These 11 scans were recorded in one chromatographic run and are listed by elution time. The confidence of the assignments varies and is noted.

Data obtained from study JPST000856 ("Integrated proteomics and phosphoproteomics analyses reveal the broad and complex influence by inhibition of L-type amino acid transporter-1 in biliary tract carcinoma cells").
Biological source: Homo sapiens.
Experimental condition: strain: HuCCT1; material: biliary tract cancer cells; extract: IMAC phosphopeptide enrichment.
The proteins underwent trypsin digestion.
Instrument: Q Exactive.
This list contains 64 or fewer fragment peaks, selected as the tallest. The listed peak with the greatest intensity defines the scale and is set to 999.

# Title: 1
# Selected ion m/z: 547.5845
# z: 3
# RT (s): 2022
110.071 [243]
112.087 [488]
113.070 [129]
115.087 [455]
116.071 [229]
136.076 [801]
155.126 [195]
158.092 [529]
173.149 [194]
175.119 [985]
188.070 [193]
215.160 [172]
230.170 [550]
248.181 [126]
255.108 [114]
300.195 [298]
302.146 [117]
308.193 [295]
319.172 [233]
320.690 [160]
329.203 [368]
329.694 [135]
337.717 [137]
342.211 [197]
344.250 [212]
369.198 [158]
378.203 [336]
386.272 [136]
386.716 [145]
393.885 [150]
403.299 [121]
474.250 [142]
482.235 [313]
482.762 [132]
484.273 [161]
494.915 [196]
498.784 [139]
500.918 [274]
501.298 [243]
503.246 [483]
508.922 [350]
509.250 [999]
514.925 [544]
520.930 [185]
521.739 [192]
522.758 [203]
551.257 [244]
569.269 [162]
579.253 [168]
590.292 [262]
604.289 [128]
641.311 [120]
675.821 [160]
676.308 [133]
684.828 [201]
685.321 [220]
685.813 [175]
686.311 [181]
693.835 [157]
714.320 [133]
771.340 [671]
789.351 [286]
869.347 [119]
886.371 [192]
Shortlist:
1. (tmt)-RDRDGYS(ph)YGSR [0.99]
Modifications: a TMT 6/10/11-plex tag on the N-terminus and phosphorylation on S7
Molecular formula: C62[13C]4H103N21[15N]O25P
Error: +0.6 ppm
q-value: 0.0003
Precursor neutral mass: 1639.732 Da
Marked peaks: 112.09: imm(R-NH3); 136.08: imm(Y); 158.09: y1-NH3; 175.12: y1; 230.17: intact tag; 302.15: y3-NH3; 319.17: y3; 320.69: b3-NH3(2+); 329.20: b3(2+); 378.20: b4-NH3(2+); 386.27: b1; 386.72: b4(2+); 482.24: y4; 484.27: b2-NH3; 501.30: b2; 514.93: precursor-H3PO4(3+); 521.74: y9-H3PO4(2+); 551.26: y5-H3PO4; 579.25: y10-H3PO4(2+); 641.31: b9-H3PO4(2+); 684.83: b10-H3PO4(2+); 714.32: y6-H3PO4; 771.34: y7-H3PO4; 886.37: y8-H3PO4

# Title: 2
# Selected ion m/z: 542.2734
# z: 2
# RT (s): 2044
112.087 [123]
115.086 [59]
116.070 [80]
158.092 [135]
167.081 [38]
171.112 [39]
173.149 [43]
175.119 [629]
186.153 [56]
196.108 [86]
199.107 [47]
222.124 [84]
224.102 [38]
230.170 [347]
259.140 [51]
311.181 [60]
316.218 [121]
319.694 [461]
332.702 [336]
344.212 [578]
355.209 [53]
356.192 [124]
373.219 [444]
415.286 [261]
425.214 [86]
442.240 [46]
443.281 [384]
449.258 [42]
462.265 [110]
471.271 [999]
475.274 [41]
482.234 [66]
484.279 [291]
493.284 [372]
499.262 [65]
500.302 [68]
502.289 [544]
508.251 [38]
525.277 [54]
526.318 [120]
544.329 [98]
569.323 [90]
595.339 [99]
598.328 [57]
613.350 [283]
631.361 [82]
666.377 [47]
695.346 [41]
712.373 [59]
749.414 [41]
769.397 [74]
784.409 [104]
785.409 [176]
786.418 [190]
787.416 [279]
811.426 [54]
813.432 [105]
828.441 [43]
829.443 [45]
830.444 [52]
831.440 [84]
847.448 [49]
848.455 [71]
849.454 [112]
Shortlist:
1. (tmt)-NVTS(ph)PTR [0.99]
Modifications: a TMT 6/10/11-plex tag on the N-terminus and phosphorylation on S4
Molecular formula: C39[13C]4H76N12[15N]O17P
Error: -0.2 ppm
Precursor neutral mass: 1082.532 Da
Marked peaks: 112.09: imm(R-NH3); 158.09: y1-NH3; 175.12: y1; 230.17: intact tag; 259.14: y2-NH3; 316.22: a1; 344.21: b1; 355.21: y3-H2O; 356.19: y3-NH3; 373.22: y3; 415.29: a2; 442.24: y4-H3PO4; 443.28: b2; 493.28: precursor-H3PO4(2+); 526.32: b3-H2O; 544.33: b3; 613.35: b4-H3PO4

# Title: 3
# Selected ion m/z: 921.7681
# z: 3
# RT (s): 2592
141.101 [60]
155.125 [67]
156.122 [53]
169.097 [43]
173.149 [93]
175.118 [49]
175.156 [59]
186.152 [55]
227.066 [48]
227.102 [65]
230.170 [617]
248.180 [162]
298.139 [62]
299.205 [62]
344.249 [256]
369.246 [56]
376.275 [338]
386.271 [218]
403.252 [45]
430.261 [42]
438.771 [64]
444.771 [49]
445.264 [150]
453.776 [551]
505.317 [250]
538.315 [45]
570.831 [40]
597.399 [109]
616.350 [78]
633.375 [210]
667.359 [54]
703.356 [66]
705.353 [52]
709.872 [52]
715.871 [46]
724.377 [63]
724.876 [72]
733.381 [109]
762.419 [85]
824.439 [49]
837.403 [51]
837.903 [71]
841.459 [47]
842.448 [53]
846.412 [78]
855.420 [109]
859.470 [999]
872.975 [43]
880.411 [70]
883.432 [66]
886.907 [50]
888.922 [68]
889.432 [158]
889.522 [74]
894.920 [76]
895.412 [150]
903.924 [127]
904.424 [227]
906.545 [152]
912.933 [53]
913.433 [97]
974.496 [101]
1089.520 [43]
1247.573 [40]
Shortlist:
1. (tmt)-RPRPST(ph)PAEEDEDDPEQEK(tmt) [0.55]
2. (tmt)-RPRPS(ph)TPAEEDEDDPEQEK(tmt) [0.40]
Positional isomers that this scan does not fully resolve.
Precursor neutral mass: 2762.282 Da
Marked peaks (top candidate): 141.10: PA-CO internal; 169.10: PA internal; 227.10: PE internal; 230.17: intact tag; 298.14: PAE internal; 376.28: y1; 386.27: b1; 403.25: b5-H2O(2+); 453.78: b6-H3PO4(2+); 505.32: y2; 616.35: y3-NH3; 633.38: y3; 724.38: b11-H3PO4(2+); 724.88: b11-H3PO4(2+) M+1; 762.42: y4; 841.46: y5-H2O; 842.45: y5-NH3; 846.41: b13-H3PO4(2+); 859.47: y5; 903.92: b14-H3PO4(2+); 904.42: b14-H3PO4(2+) M+1; 906.55: b6-H3PO4; 974.50: y6; 1089.52: y7

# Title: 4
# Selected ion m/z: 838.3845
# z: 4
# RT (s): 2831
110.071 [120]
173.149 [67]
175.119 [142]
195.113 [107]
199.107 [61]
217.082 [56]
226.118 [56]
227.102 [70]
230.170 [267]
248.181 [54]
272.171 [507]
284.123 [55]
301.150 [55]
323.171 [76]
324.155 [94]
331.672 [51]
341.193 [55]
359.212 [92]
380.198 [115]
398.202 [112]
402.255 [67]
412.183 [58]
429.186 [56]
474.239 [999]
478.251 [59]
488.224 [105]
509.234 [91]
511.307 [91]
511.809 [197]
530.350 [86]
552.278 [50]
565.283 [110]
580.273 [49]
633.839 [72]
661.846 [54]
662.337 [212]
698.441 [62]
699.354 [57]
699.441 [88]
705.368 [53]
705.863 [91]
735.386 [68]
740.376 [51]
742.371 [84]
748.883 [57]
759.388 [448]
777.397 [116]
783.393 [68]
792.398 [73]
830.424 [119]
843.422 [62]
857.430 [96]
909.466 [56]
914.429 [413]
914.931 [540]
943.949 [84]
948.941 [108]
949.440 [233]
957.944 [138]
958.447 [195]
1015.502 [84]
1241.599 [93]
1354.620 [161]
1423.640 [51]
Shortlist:
1. (tmt)-EDPQARPLEGSSSEDSPPEGQAPPSHS(ph)PR [0.98]
Modifications: a TMT 6/10/11-plex tag on the N-terminus and phosphorylation on S27
Molecular formula: C133[13C]4H214N40[15N]O55P
Error: +1.1 ppm
Precursor neutral mass: 3349.509 Da
Marked peaks: 110.07: imm(H); 175.12: y1; 195.11: PP internal; 199.11: PE-CO internal; 217.08: SE internal; 226.12: PQ internal; 227.10: PE internal; 230.17: intact tag; 272.17: y2; 284.12: PEG internal; 324.16: PPE internal; 331.67: y6-H3PO4(2+); 341.19: y3-H3PO4; 359.21: b1; 380.20: y7-H3PO4(2+); 412.18: DPQA internal; 429.19: y7(2+); 474.24: b2; 478.25: y4-H3PO4; 509.23: PPEGQ internal; 565.28: y5-H3PO4; 580.27: PPEGQA internal; 661.85: b10(2+); 662.34: y6-H3PO4; 699.35: b4; 705.37: b11(2+); 705.86: b11(2+) M+1; 740.38: b12-NH3(2+); 748.88: b12(2+); 759.39: y7-H3PO4; 783.39: b13-H2O(2+); 792.40: b13(2+); 830.42: y8-H3PO4; 909.47: b6-NH3; 914.43: b15(2+); 914.93: b15(2+) M+1; 948.94: b16-H2O(2+); 949.44: b16-NH3(2+); 957.94: b16(2+); 958.45: b16(2+) M+1; 1015.50: y10-H3PO4; 1241.60: y12-H3PO4

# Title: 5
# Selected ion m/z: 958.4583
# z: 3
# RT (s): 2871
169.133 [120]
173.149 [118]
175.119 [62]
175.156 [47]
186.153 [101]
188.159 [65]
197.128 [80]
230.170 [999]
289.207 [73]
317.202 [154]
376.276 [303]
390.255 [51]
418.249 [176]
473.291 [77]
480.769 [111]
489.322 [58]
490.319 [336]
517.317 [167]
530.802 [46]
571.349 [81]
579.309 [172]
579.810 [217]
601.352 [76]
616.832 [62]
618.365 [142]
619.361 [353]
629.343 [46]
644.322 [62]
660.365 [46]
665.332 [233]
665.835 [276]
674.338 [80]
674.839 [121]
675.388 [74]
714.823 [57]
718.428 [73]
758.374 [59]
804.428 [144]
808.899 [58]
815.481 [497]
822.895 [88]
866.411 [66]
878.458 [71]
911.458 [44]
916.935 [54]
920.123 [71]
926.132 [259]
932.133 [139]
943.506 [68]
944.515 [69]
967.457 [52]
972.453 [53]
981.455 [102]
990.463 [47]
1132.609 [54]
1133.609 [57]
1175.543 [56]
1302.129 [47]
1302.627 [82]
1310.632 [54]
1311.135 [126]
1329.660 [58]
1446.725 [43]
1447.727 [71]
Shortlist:
1. (tmt)-STVTGERQS(ph)GDGQESTEPVENK(tmt) [0.99]
Modifications: a TMT 6/10/11-plex tag on the N-terminus, phosphorylation on S9 and a TMT 6/10/11-plex tag on K22
Molecular formula: C108[13C]8H192N31[15N]2O49P
Error: +1.3 ppm
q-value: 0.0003
Precursor neutral mass: 2872.353 Da
Marked peaks: 169.13: PV-CO internal; 197.13: PV internal; 230.17: intact tag; 289.21: a1; 317.20: b1; 376.28: y1; 390.26: a2; 418.25: b2; 473.29: y2-NH3; 480.77: b7(2+); 489.32: a3; 490.32: y2; 517.32: b3; 579.31: b9-H3PO4(2+); 579.81: b9-H3PO4(2+) M+1; 601.35: y3-H2O; 618.37: b4; 619.36: y3; 665.33: b11-H3PO4(2+); 665.84: b11-H3PO4(2+) M+1; 675.39: b5; 718.43: y4; 804.43: b6; 815.48: y5; 943.51: b7-NH3; 944.52: y6; 1132.61: y8; 1133.61: y8 M+1; 1329.66: b11-H3PO4; 1446.73: y11; 1447.73: y11 M+1

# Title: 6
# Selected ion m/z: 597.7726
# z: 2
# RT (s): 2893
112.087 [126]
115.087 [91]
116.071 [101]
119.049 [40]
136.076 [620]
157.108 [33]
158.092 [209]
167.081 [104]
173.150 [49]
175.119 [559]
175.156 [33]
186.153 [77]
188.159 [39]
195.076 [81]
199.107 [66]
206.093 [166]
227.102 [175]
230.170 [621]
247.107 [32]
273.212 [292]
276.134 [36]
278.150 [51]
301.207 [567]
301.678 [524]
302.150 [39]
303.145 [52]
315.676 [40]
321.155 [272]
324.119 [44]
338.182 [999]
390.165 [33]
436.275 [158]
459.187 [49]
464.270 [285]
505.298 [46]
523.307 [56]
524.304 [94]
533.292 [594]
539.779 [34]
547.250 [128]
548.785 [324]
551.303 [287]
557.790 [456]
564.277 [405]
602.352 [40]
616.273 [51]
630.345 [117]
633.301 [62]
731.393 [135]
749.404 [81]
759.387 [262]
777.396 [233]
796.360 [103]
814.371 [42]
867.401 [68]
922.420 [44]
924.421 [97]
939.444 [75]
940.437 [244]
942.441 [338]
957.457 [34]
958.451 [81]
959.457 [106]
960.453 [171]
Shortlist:
1. (tmt)-AYS(ph)PEYR [0.99]
Modifications: a TMT 6/10/11-plex tag on the N-terminus and phosphorylation on S3
Molecular formula: C48[13C]4H77N11[15N]O18P
Error: -1.2 ppm
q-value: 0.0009
Precursor neutral mass: 1193.531 Da
Marked peaks: 112.09: imm(R-NH3); 136.08: imm(Y); 157.11: y1-H2O; 158.09: y1-NH3; 175.12: y1; 199.11: PE-CO internal; 227.10: PE internal; 230.17: intact tag; 273.21: a1; 301.21: b1; 321.16: y2-NH3; 338.18: y2; 390.17: PEY internal; 436.28: a2; 464.27: b2; 533.29: b3-H3PO4; 547.25: y4-NH3; 548.79: precursor-H3PO4(2+); 564.28: y4; 630.35: b4-H3PO4; 633.30: y5-H3PO4; 759.39: b5-H3PO4; 796.36: y6-H3PO4

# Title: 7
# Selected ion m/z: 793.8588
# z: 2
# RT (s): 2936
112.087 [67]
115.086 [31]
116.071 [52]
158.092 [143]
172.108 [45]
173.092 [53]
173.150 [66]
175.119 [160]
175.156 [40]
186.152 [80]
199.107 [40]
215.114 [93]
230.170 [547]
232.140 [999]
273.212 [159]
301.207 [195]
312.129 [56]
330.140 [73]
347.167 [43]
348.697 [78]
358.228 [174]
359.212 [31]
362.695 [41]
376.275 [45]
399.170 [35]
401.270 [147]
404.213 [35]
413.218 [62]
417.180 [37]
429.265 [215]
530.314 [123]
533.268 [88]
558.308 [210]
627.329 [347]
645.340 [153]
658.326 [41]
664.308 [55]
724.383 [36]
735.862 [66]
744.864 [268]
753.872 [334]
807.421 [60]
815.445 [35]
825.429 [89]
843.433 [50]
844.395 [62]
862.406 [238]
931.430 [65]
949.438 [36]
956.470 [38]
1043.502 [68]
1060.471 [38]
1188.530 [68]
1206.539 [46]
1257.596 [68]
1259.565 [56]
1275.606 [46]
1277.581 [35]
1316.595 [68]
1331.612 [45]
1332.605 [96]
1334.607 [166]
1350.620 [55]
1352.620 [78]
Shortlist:
1. (tmt)-AGAES(ph)PTMSVDGR [0.95]
2. (tmt)-AGAESPT(ph)MSVDGR [0.05]
Positional isomers that this scan does not fully resolve.
Modifications: a TMT 6/10/11-plex tag on the N-terminus and phosphorylation on S5
Molecular formula: C58[13C]4H105N17[15N]O26PS
Error: +1.3 ppm
Precursor neutral mass: 1585.703 Da
Marked peaks (top candidate): 112.09: imm(R-NH3); 158.09: y1-NH3; 175.12: y1; 199.11: PT internal; 215.11: y2-NH3; 230.17: intact tag; 232.14: y2; 273.21: a1; 301.21: b1; 330.14: y3-NH3; 347.17: y3; 358.23: b2; 401.27: a3; 417.18: PTMS internal; 429.27: b3; 530.31: a4; 533.27: y5; 558.31: b4; 627.33: b5-H3PO4; 664.31: y6; 724.38: b6-H3PO4; 744.86: precursor-H3PO4(2+); 825.43: b7-H3PO4; 844.40: y8-H2O; 862.41: y8; 931.43: y9-H3PO4; 956.47: b8-H3PO4; 1043.50: b9-H3PO4; 1060.47: y10-H3PO4; 1188.53: y12-H3PO4; 1257.60: b11-H3PO4

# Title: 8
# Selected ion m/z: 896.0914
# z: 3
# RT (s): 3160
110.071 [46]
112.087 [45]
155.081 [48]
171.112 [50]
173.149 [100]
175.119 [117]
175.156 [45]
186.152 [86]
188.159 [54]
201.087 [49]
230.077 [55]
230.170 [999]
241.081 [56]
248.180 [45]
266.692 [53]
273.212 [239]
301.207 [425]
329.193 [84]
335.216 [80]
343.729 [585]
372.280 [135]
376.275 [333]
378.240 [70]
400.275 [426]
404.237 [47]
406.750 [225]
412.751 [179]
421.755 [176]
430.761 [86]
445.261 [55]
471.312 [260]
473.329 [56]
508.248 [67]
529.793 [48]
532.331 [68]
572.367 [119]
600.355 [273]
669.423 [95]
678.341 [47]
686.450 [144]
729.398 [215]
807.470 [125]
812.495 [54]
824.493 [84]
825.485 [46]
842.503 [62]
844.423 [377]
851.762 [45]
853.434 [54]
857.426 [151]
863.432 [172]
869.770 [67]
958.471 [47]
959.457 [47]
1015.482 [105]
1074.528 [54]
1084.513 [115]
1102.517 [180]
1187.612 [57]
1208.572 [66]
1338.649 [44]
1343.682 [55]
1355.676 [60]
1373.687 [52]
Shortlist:
1. (tmt)-AVAEEDNGSIGEETDSS(ph)PGRK(tmt) [0.95]
Modifications: a TMT 6/10/11-plex tag on the N-terminus, phosphorylation on S17 and a TMT 6/10/11-plex tag on K21
Molecular formula: C101[13C]8H179N28[15N]2O46P
Error: -0.5 ppm
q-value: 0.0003
Precursor neutral mass: 2685.252 Da
Marked peaks: 112.09: imm(R-NH3); 155.08: PG internal; 171.11: VA internal; 201.09: AE internal; 230.08: DN internal; 230.17: intact tag; 266.69: y2(2+); 273.21: a1; 301.21: b1; 335.22: y4-NH3(2+); 343.73: y4(2+); 372.28: a2; 376.28: y1; 378.24: y5-H3PO4(2+); 400.28: b2; 421.76: y6-H3PO4(2+); 471.31: b3; 529.79: y8-H3PO4(2+); 572.37: y3-NH3; 600.36: b4; 669.42: y4-NH3; 686.45: y4; 729.40: b5; 842.50: y6-H3PO4; 844.42: b6; 863.43: precursor-H3PO4(3+); 958.47: b7; 1015.48: b8; 1074.53: a9; 1084.51: b9-H2O; 1102.52: b9; 1187.61: y9-H3PO4; 1373.69: y11-H3PO4

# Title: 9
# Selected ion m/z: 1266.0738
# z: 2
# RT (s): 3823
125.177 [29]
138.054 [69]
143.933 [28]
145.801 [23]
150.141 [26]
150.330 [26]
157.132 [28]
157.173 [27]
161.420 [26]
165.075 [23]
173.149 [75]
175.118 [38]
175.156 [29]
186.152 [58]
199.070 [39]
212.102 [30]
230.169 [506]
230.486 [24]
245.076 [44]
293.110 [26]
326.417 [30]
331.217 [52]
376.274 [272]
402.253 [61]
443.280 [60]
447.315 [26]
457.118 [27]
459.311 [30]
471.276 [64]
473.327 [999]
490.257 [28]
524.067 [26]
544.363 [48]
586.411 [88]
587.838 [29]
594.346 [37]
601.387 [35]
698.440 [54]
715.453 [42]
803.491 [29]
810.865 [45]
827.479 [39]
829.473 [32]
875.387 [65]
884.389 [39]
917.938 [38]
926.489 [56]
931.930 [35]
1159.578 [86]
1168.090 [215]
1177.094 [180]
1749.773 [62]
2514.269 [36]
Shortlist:
1. (tmt)-TAS(ph)ETRSEGS(ph)EYEEIPK(tmt) [0.25]
2. (tmt)-TAS(ph)ETRS(ph)EGSEYEEIPK(tmt) [0.20]
3. (tmt)-TAS(ph)ETRSEGSEY(ph)EEIPK(tmt) [0.15]
4. (tmt)-TAS(ph)ET(ph)RSEGSEYEEIPK(tmt) [0.10]
Positional isomers that this scan does not fully resolve.
Precursor neutral mass: 2530.133 Da
Marked peaks (top candidate): 230.17: intact tag; 293.11: EY internal; 331.22: b1; 376.27: y1; 402.25: b2; 471.28: b3-H3PO4; 473.33: y2; 586.41: y3; 715.45: y4

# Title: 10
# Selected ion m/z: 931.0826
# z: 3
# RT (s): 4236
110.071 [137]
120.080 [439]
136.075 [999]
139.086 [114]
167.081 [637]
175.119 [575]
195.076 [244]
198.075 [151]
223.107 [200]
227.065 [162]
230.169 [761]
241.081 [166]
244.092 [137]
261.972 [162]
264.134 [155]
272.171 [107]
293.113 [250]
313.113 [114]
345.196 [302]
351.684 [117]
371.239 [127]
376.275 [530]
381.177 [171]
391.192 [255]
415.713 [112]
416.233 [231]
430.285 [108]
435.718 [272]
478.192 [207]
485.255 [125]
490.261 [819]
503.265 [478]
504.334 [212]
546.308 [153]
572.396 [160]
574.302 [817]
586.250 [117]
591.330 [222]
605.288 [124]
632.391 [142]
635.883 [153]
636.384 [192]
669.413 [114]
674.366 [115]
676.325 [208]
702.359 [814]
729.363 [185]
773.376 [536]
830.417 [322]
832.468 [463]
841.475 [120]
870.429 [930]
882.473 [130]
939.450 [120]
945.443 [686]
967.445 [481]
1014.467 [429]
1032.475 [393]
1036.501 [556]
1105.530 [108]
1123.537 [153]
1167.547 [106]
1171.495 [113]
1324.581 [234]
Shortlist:
1. (tmt)-DASAQQDSYEFVSPS(ph)PPADVSER [0.98]
Modifications: a TMT 6/10/11-plex tag on the N-terminus and phosphorylation on S15
Molecular formula: C113[13C]4H177N29[15N]O47P
Error: +1.3 ppm
Precursor neutral mass: 2790.226 Da
Marked peaks: 120.08: imm(F); 136.08: imm(Y); 175.12: y1; 230.17: intact tag; 244.09: QD internal; 293.11: YE internal; 345.20: b1; 381.18: PPAD internal; 391.19: y3; 416.23: b2; 435.72: y8(2+); 485.26: b3-H2O; 490.26: y4; 503.27: b3; 546.31: a4; 574.30: b4; 605.29: y5; 674.37: a5; 676.33: y6; 702.36: b5; 773.38: y7; 830.42: b6; 870.43: y8; 939.45: y9-H3PO4; 945.44: b7; 1014.47: b8-H2O; 1032.48: b8; 1036.50: y10-H3PO4; 1123.54: y11-H3PO4; 1324.58: b10

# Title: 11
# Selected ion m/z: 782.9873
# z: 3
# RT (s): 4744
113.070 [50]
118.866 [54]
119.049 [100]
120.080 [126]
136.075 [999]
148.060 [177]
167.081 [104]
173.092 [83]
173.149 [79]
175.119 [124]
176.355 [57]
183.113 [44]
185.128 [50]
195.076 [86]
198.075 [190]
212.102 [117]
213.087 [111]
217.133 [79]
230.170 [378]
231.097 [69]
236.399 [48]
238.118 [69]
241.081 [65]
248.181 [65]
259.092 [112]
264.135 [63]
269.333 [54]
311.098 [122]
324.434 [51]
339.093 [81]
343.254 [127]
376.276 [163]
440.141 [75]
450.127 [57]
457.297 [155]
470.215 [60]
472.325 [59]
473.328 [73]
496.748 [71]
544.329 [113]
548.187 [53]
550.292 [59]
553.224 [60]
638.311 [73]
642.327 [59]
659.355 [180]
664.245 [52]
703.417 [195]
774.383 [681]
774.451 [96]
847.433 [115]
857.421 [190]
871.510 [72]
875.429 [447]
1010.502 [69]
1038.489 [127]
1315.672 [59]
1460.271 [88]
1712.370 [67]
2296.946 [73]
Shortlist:
1. (tmt)-LNSDDTYQTALLS(ph)GS(ph)DEE [0.30]
2. (tmt)-LNSDDTYQT(ph)ALLS(ph)GSDEE [0.30]
3. (tmt)-LNSDDTYQT(ph)ALLSGS(ph)DEE [0.25]
Positional isomers that this scan does not fully resolve.
Precursor neutral mass: 2345.940 Da
Marked peaks (top candidate): 136.08: imm(Y); 148.06: y1; 173.09: TA internal; 185.13: AL internal; 230.17: intact tag; 259.09: y2-H2O; 343.25: b1; 457.30: b2; 544.33: b3; 642.33: b4-NH3; 659.36: b4; 774.38: b5; 847.43: a6; 857.42: b6-H2O; 875.43: b6; 1010.50: a7; 1038.49: b7